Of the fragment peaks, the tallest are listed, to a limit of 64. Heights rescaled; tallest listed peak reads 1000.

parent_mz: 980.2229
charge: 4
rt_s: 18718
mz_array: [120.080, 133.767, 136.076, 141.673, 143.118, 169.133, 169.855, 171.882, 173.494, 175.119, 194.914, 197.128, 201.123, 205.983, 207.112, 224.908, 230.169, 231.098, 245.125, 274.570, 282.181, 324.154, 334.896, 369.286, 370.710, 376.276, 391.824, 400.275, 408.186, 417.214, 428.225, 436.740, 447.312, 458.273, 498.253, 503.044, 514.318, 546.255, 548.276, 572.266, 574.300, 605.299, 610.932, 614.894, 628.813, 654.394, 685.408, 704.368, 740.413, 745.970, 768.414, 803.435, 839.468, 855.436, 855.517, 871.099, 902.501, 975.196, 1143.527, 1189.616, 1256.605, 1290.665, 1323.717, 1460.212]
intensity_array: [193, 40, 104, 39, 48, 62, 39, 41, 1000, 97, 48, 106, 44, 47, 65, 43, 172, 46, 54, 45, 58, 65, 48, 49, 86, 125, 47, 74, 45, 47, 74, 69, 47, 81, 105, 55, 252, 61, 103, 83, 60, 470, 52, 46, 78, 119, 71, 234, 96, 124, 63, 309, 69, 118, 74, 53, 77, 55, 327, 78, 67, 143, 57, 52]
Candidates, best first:
  (+229.16)-LGNPEDC(+57.02)AGIVSFLC(+57.02)SEDASYITGETVVVGGGTASR	fairly high, 90%
Mass error: -0.9 ppm | Intensity explained: 45% | Backbone bonds with an ion: 14 of 35 | Neutral mass: 3916.862 Da | Order not shown by the fragments: L1-G2, P4-E5, C7-G9, V11-I22, G24-T26, G31-S35
Peaks accounted for: 120.080 [imm F]; 136.076 [imm Y]; 175.119 [y1]; 201.123 [int(TV)]; 230.169 [intact tag]; 231.098 [int(ET)]; 245.125 [y2-NH3]; 400.275 [b2]; 514.318 [b3]; 548.276 [y6]; 605.299 [y7]; 704.368 [y8]; 740.413 [b5]; 803.435 [y9]; 855.436 [b6]; 902.501 [y10]; 1143.527 [b9]; 1189.616 [y13]; 1256.605 [b10]; 1290.665 [y14]

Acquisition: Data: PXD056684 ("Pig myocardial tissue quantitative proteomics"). In terms of species, the sample is from Sus scrofa domesticus. Sample conditions: strain: Large White; material: myocardial tissue. Protease used: trypsin. The fragmentation method was HCD, and the measurements were made on Orbitrap Fusion.